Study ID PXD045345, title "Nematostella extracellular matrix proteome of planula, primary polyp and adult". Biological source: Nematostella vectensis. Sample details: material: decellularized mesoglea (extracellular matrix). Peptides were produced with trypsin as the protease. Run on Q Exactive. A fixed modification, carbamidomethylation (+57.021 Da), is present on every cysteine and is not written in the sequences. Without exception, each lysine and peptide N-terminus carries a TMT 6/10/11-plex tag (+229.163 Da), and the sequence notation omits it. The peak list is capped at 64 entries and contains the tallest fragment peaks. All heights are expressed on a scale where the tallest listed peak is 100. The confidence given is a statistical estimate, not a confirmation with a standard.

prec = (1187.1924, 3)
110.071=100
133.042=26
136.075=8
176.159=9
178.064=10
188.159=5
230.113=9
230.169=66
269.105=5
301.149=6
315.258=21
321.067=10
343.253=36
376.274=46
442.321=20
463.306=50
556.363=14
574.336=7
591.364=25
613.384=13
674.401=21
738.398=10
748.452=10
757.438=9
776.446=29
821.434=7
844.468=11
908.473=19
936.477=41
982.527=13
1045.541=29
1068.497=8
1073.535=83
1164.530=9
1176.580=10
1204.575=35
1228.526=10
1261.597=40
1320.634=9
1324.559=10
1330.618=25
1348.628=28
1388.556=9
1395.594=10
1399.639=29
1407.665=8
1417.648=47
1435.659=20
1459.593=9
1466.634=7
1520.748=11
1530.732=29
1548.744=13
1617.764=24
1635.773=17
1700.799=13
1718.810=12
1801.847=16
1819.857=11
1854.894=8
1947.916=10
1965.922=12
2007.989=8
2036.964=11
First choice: IVNGYCHMGSSLSTTQAACCCSM[Oxidation]M[Oxidation]QSK (prob. 0.99)
Formula: C136[13C]8H237N39[15N]2O49S7 | Explained intensity: 87% | Source protein: Uncharacterized protein (NEMVEDRAFT_v1g11770, A7SBY8) | Location: 115-141 | Precursor neutral mass: 3558.555 Da | Order taken from the database: T14-Q16, A18-M23
Peaks accounted for: 376.274 -> y1 | 463.306 -> y2 | 591.364 -> y3 | 738.398 -> y4 | 343.253 -> b1 | 442.321 -> b2 | 556.363 -> b3 | 613.384 -> b4 | 776.446 -> b5 | 936.477 -> b6 | 1073.535 -> b7 | 1204.575 -> b8 | 1261.597 -> b9 | 1348.628 -> b10 | 1435.659 -> b11 | 1548.744 -> b12 | 1635.773 -> b13 | 1965.922 -> b16 | 2036.964 -> b17 | 574.336 -> y3-NH3 | 674.401 -> y4-CH4SO | 821.434 -> y5-CH4SO | 908.473 -> y6-CH4SO | 1068.497 -> y7-CH4SO | 1228.526 -> y8-CH4SO | 1388.556 -> y9-CH4SO | 1459.593 -> y10-CH4SO | 1330.618 -> b10-H2O | 1417.648 -> b11-H2O | 1530.732 -> b12-H2O | 1617.764 -> b13-H2O | 1718.810 -> b14-H2O | 1819.857 -> b15-H2O | 1947.916 -> b16-H2O | 315.258 -> a1 | 748.452 -> a5 | 1045.541 -> a7 | 1176.580 -> a8 | 1320.634 -> a10 | 1407.665 -> a11 | 1520.748 -> a12 | 230.113 -> internal TQ | 269.105 -> internal HM | 301.149 -> internal TQA | 321.067 -> internal CC | 110.071 -> immonium H | 133.042 -> immonium C(cam) | 136.075 -> immonium Y | 230.169 -> tag ion